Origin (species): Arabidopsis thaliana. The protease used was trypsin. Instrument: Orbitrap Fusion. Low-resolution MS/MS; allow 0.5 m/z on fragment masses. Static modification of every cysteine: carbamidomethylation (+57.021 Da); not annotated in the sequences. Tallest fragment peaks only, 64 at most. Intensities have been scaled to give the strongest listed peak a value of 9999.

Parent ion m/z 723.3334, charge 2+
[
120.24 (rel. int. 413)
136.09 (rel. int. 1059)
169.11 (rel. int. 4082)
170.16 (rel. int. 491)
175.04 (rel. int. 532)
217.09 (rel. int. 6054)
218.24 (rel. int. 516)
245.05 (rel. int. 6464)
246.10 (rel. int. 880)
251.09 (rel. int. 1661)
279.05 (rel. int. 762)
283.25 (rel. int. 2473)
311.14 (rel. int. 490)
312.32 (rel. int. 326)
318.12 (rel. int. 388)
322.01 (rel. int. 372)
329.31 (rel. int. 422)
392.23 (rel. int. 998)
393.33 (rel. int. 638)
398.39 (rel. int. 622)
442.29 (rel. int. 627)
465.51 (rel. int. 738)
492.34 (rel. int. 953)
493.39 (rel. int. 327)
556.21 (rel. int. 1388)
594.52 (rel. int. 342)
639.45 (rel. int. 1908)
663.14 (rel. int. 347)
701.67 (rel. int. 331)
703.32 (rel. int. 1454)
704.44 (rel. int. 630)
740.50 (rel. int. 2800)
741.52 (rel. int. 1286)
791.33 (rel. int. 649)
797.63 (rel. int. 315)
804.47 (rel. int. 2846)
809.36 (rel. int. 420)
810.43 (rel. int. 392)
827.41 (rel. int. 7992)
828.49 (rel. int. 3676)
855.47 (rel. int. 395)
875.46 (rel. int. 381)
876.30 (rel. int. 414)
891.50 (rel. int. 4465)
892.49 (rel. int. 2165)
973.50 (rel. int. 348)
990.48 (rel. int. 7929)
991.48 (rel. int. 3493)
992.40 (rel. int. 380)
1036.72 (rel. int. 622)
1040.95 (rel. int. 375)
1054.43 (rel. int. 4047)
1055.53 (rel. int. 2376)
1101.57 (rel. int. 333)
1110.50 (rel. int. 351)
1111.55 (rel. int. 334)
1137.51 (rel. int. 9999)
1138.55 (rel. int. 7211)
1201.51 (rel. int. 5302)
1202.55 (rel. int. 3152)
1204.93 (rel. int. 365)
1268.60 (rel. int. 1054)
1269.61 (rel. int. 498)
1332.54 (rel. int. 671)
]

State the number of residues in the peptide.
Number of residues: 11.

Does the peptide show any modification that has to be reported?
Yes (oxidation on M10).

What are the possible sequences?
IMFYSTFYAM[Oxidation]R - 0.99

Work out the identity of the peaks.
y(1) +R (175.04); y(2) +M[Oxidation] (322.01); y(4) +YA (556.21); y(5) +F (703.32); y(6) +T (804.47); y(7) +S (891.50); y(8) +Y (1054.43); y(9) +F (1201.51); y(10) +M (1332.54); b(2) +IM (245.05); b(3) +F (392.23); a(2) (217.09); immonium Y (136.09); y(5) M+1 (704.44); y(7) M+1 (892.49); y(8) M+1 (1055.53); y(9) M+1 (1202.55)

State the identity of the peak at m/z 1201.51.
The annotation at m/z 1201.51 is y(9), which stands for the last 9 residues (FYSTFYAMR), charge 1+.

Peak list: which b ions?
b2 and b3.

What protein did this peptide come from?
Protein DUF642 L-GALACTONO-1,4-LACTONE-RESPONSIVE GENE 2 (DGR2, Q94F20), residues 336 to 346; the same sequence is also encoded elsewhere (other genes: 1).

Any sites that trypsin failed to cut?
None present.